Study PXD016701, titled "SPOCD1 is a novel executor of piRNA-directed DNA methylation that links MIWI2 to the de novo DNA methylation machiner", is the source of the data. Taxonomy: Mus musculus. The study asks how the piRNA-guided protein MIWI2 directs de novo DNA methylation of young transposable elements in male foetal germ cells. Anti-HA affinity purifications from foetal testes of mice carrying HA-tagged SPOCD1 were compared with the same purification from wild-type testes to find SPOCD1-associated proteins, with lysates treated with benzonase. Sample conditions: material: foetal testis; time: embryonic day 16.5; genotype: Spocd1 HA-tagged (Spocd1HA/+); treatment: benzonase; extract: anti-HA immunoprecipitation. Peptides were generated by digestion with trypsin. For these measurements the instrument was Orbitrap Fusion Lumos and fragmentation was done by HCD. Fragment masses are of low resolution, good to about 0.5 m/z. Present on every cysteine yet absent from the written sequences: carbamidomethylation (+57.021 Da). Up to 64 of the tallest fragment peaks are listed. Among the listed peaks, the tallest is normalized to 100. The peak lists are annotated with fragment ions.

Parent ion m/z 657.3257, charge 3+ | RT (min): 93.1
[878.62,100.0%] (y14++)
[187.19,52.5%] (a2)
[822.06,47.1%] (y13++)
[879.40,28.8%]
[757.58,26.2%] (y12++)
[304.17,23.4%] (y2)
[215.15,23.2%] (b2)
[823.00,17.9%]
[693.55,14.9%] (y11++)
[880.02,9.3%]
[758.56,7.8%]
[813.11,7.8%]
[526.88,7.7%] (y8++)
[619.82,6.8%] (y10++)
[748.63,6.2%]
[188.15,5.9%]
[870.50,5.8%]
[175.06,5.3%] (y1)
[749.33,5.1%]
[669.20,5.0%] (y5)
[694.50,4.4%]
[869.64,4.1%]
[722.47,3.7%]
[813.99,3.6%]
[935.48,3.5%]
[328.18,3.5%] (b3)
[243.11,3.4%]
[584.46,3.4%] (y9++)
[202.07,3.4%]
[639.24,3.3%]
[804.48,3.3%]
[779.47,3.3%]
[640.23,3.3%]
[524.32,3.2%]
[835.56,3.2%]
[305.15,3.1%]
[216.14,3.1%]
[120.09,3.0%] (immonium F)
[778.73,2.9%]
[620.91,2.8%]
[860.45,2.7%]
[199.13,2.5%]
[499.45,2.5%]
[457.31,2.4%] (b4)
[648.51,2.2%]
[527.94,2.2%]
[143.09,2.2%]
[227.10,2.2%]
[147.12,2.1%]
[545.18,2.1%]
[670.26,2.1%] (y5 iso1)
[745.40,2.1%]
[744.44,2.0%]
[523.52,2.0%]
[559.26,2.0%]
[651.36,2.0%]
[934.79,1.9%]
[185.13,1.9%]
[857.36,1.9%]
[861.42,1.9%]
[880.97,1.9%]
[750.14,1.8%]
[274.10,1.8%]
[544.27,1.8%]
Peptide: TLLEQFADRNLSYDER
Confidence: 99%
Close rivals: none
Chemical formula: C85H132N24O30
Error: +0.6 ppm
Protein match: Ubiquitin carboxyl-terminal hydrolase 28 (Usp28, Q5I043)
Location: 819-834
Taxon: Mus musculus
Stretches of unproven order: T1-L2, R9-L11, S12-D14